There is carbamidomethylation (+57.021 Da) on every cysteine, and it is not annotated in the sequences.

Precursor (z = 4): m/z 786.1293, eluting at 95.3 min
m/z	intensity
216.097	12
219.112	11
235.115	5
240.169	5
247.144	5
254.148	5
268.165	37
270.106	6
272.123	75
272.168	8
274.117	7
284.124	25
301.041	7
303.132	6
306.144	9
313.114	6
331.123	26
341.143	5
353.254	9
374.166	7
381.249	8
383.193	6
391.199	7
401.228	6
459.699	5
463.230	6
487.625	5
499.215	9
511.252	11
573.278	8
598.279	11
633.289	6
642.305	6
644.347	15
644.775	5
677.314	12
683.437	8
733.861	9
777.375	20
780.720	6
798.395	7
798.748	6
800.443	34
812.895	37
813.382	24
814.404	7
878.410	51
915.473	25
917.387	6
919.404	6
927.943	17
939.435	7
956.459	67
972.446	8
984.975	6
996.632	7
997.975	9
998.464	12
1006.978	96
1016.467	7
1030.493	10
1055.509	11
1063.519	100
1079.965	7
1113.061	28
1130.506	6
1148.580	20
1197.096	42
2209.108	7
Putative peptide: AEAFSGADPAVLTGVMASIAHDDDRPGAFPR, 99%
Elemental formula: C136H209N39O45S; Intensity explained: 78%; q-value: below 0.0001; Protein match: Putative Helicase (C-terminal) (NITMOv2_2415, A0A0K2GCZ6); Species: Nitrospira moscoviensis
Peak annotations:
  216.097 int. SGA
  219.112 int. AF
  268.165 int. PAV
  272.123 b3
  272.168 y2
  284.124 int. ADP
  306.144 int. AFS
  331.123 int. SGAD
  341.143 int. GADP
  381.249 int. PAVL
  383.193 int. DPAV
  401.228 y3-H2O
  573.278 y10(2+)
  633.289 y11-NH3(2+)
  644.347 y6
  677.314 y12(2+)
  733.861 y13(2+)
  777.375 y14(2+)
  798.395 y23(3+)
  800.443 y7
  812.895 y15(2+)
  878.410 y16(2+)
  915.473 y8
  917.387 b10
  927.943 y17(2+)
  956.459 y18(2+)
  997.975 y19-H2O(2+)
  998.464 b11-H2O
  1006.978 y19(2+)
  1016.467 b11
  1030.493 y9
  1063.519 y20(2+)
  1113.061 y21(2+)
  1148.580 y22(2+)
  1197.096 y23(2+)

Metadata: Sample origin: Nitrospira moscoviensis. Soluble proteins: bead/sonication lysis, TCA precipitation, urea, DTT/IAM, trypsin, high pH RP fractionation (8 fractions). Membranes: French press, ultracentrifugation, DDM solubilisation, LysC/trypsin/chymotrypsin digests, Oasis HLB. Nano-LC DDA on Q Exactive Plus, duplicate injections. Sample details: run type: fraction series; strain: M-1; genome: NZ_CP011801.1; material: cells; medium: NOB mineral salts medium with nitrite; setting: membrane bioreactor, steady state; extract: soluble protein fraction, high pH reversed-phase fractionated; fraction: high pH fraction 8. Proteolysis: trypsin.